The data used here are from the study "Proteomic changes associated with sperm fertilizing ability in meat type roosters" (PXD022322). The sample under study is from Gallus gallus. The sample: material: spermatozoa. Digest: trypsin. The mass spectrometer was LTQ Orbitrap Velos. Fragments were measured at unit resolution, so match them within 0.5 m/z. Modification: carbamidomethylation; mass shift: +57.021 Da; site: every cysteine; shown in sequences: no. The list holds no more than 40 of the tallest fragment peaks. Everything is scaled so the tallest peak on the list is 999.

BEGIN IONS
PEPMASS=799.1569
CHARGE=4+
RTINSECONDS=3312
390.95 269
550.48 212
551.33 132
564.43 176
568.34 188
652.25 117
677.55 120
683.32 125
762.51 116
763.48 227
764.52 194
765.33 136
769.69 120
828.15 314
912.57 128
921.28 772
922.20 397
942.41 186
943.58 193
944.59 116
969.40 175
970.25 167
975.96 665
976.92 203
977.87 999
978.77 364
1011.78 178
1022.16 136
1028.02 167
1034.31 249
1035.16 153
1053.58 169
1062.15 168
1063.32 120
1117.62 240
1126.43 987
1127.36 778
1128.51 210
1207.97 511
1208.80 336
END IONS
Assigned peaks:
390.95	y7 2+
564.43	b11 2+
568.34	y5
652.25	y17 3+
677.55	b13 2+
683.32	y6
763.48	y7-NH3
828.15	y15 2+
921.28	y16 2+
943.58	y8
944.59	y8 isotope
975.96	y26 3+
977.87	y17 2+
1011.78	b19 2+
1034.31	y18 2+
1062.15	b20 2+
1126.43	b21 2+
1207.97	b22 2+
Peptide call: LGVTSNDVKNVIIWGNHSSTQYPDVNHAK
Confidence in the match: 90%
Modified residues: none
Elemental formula: C140H217N41O45
Mass error: +1.0 ppm
Cleavages seen: 11 of 28
From protein: Malate dehydrogenase, cytoplasmic (MDH1, Q5ZME2)
Taxon: Gallus gallus
Order taken from the database: L1-V3, T4-V11, G15-S19, V25-K29